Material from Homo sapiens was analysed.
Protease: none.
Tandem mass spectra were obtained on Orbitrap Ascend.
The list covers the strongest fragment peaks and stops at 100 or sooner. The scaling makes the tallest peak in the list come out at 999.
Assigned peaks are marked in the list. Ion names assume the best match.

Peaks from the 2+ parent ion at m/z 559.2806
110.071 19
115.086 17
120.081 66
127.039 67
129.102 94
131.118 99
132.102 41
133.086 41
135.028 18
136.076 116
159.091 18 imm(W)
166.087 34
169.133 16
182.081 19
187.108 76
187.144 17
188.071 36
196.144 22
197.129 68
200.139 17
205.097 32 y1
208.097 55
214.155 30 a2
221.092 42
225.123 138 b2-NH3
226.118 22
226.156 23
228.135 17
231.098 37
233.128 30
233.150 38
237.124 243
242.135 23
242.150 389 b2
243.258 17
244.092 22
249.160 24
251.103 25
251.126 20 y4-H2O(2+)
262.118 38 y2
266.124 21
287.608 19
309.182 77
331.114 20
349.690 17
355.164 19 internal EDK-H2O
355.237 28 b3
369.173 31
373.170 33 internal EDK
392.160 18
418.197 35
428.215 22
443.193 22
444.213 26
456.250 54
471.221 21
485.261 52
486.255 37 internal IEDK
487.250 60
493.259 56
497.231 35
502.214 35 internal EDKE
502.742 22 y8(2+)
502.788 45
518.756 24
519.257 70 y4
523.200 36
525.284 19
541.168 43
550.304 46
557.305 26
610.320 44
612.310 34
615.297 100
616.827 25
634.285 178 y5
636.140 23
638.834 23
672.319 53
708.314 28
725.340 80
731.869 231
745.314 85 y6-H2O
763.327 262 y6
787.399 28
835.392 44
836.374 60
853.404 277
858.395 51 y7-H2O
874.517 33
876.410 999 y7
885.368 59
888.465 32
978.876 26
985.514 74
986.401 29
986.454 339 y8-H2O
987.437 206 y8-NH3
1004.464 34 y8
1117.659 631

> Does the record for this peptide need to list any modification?
None to report.

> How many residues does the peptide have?
It has 9 residues.

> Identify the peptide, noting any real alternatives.
IQIEDKEGW, 99%

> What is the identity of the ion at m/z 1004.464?
m/z 1004.464 corresponds to y8, i.e. the last 8 residues (QIEDKEGW), charge 1+.

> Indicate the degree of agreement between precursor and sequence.
From the calculated m/z, 559.2798, an error of +1.3 ppm follows.

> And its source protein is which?
SH3 and PX domain-containing protein 2B (SH3PXD2B, A1X283), residues 408 to 416.